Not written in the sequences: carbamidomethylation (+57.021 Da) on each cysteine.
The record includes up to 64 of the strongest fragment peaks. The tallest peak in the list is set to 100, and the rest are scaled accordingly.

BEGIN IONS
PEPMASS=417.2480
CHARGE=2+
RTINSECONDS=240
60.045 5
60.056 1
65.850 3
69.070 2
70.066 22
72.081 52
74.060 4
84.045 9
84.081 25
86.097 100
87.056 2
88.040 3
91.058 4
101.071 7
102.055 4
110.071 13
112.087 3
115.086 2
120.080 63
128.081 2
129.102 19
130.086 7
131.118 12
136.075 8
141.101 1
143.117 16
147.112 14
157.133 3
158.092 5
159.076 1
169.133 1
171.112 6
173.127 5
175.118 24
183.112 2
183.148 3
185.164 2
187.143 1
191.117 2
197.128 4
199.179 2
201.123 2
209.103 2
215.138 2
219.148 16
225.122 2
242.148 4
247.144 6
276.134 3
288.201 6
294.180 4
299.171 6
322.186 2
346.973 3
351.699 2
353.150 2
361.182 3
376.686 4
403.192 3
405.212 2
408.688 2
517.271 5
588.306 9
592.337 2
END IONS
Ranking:
- LQGIQFK | 75%
- none of these | 25%
Precursor neutral mass: 832.481 Da
Peaks accounted for:
- 84.045: imm. Q-NH3
- 84.081: imm. K-NH3
- 86.097: imm. L/I
- 101.071: imm. Q
- 120.080: imm. F
- 129.102: y(1)-H2O
- 130.086: y(1)-NH3
- 147.112: y(1)
- 225.122: b(2)-NH3
- 242.148: b(2)
- 294.180: y(2)
- 299.171: b(3)
- 405.212: y(3)-NH3
- 592.337: y(5)

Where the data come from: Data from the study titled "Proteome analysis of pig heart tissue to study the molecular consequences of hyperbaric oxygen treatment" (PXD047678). Species sampled: Sus scrofa domesticus. Digested with trypsin. Instrument: Q Exactive (fragmentation by HCD).